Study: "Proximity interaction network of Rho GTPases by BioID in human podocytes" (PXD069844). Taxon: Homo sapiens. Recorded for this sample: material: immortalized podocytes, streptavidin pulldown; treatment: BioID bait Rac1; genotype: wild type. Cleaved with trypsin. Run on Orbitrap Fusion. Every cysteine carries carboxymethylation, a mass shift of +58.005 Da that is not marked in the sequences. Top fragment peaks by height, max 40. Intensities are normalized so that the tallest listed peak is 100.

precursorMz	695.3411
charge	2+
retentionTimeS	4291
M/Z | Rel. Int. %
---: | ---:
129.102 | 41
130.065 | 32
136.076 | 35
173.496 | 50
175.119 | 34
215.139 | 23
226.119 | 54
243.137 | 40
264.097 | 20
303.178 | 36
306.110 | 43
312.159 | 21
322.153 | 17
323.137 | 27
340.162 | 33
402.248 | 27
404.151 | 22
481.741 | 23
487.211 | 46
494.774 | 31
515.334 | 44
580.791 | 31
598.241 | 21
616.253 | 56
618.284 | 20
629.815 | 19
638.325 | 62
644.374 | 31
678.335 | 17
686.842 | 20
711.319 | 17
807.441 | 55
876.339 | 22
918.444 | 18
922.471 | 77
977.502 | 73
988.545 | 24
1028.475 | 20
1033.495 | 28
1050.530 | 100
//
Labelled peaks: 136.076 (Imm-Y); 175.119 (y1); 215.139 (int EL-CO); 226.119 (int PQ); 243.137 (int EL); 303.178 (y2); 322.153 (b3-H2O); 323.137 (b3-NH3); 340.162 (b3); 402.248 (y3); 515.334 (y4); 580.791 (y9-H2O²⁺); 629.815 (y10-NH3²⁺); 638.325 (y10²⁺); 644.374 (y5); 686.842 (parent-NH3²⁺); 807.441 (y6); 922.471 (y7); 1033.495 (y8-NH3); 1050.530 (y8)
Likeliest peptide: NPQQDYELVQR (almost certain, 99%)
PTMs: none
Calculated monoisotopic mass: 1388.6684 Da
Precursor mass error: -0.6 ppm
Share of listed intensity explained: 56%
Bonds covered: 9 of 10
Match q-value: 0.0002
Protein match: Mitogen-activated protein kinase kinase kinase kinase 5 (MAP4K5, Q9Y4K4)
Taxon: Homo sapiens
Residues the ladder does not order: P2-Q3